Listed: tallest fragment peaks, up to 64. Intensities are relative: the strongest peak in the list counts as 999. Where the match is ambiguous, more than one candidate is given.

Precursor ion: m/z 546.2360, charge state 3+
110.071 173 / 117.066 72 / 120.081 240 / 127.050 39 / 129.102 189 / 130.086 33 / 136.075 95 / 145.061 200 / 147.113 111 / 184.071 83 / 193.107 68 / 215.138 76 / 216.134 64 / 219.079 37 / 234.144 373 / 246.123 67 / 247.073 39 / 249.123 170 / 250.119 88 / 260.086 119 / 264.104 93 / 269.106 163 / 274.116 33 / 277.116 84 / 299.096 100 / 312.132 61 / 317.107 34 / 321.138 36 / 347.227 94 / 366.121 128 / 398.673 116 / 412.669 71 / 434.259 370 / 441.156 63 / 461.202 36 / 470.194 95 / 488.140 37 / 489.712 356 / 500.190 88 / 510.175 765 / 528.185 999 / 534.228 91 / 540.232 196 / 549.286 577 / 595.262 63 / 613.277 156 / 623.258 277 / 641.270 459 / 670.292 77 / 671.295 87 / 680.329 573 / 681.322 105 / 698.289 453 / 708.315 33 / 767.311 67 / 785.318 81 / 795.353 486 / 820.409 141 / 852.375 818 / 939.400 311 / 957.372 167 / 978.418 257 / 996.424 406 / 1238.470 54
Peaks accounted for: y1 = 147.11, y2 = 234.14, y3 = 347.23, y4 = 434.26, y5 = 549.29, y6 = 680.33, y7 = 795.35, y8 = 852.38, y9 = 939.40, y10 = 996.42, b2 = 269.11, b4 = 441.16, b5 = 528.19, b6 = 641.27, b6^2+ = 321.14, b7 = 698.29, b8 = 785.32, b10 = 957.37, y1-H2O = 129.10, y1-NH3 = 130.09, y2-H2O = 216.13, y9-H2O^2+ = 461.20, y10-H2O = 978.42, y10-H2O^2+ = 489.71, b3-H2O = 366.12, b5-H2O = 510.18, b6-H2O = 623.26, b6-H2O^2+ = 312.13, b8-H2O = 767.31, b9-H2O^2+ = 412.67, a5 = 500.19, a6 = 613.28, a7 = 670.29, parent-H2O^3+ = 540.23, internal GS-CO = 117.07, internal GS-H2O = 127.05, internal GS = 145.06, internal MN(+0.98)-CO = 219.08, internal MN(+0.98) = 247.07, internal N(+0.98)GS = 260.09, internal GSGD = 317.11, Imm-H = 110.07
Suggested sequence: HMN(+0.98)GSLGSGDMDSISK, 99%
Elemental formula: C64H105N19O27S2
Monoisotopic mass: 1635.6869 Da
Explained intensity: 83%
Bonds covered: 13 of 15
Protein: Single-stranded DNA-binding protein 2 (SSBP2, P81877)
Species: Homo sapiens
Precursor neutral mass: 1635.686 Da
Order not shown by the fragments: H1-M2, N3-G4

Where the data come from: Sample from Homo sapiens. Acquired with HCD fragmentation.